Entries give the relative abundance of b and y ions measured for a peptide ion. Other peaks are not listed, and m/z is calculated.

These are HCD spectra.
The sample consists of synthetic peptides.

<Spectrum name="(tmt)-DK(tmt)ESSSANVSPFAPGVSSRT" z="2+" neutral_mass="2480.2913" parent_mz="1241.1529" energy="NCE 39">
<mz>345.20 363.20 549.30 702.46 703.37 732.39 774.41 831.50 854.45 889.97 918.53 1005.56 1018.53 1069.06 1092.59 1105.56 1163.63 1181.62 1204.63 1277.67 1318.68 1376.74 1463.77 1650.81 1778.93</mz>
<height>0.385 0.077 0.128 0.256 1.000 0.461 0.333 0.308 0.154 0.077 0.231 0.154 0.744 0.641 0.103 0.359 0.154 0.179 0.179 0.487 0.103 0.256 0.282 0.179 0.103</height>
<annotation>"b1" "y3" "y5" "b2" "y7" "b10 2+" "y8" "b3" "b12 2+" "b13 2+" "b4" "b5" "y10" "y19 2+" "b6" "y11" "b7" "b19 2+" "y12" "b8" "y13" "b9" "b10" "y17" "b13"</annotation>
</Spectrum>

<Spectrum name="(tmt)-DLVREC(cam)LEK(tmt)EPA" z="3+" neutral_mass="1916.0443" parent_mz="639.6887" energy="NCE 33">
<mz>187.11 345.20 357.23 421.75 458.28 501.77 557.35 622.83 673.41 786.93 802.45</mz>
<height>1.000 0.500 0.250 0.167 0.250 0.083 0.250 0.250 0.167 0.333 0.083</height>
<annotation>"y2" "b1" "b4 2+" "b5 2+" "b2" "b6 2+" "b3" "b8 2+" "y4" "y11 2+" "y5"</annotation>
</Spectrum>

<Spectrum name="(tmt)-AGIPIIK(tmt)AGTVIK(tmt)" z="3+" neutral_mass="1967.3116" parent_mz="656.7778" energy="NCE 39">
<mz>301.21 358.23 376.28 471.31 489.36 568.37 576.40 587.90 588.43 611.92 640.43 644.44 681.45 689.48 690.95 700.98 740.49 746.50 749.51 794.53 797.03 806.05 817.53 834.56 1174.79 1287.88 1498.01</mz>
<height>0.200 0.560 0.400 1.000 0.250 0.030 0.310 0.160 0.170 0.190 0.100 0.200 0.190 0.080 0.160 0.050 0.200 0.290 0.990 0.070 0.100 0.070 0.240 0.080 0.040 0.020 0.020</height>
<annotation>"b1" "b2" "y1" "b3" "y2" "b4" "b7 2+" "y7 2+" "y3" "b8 2+" "b9 2+" "y8 2+" "b5" "y4" "b10 2+" "y9 2+" "b11 2+" "y5" "y10 2+" "b6" "b12 2+" "y11 2+" "y6" "y12 2+" "y7" "y8" "y10"</annotation>
</Spectrum>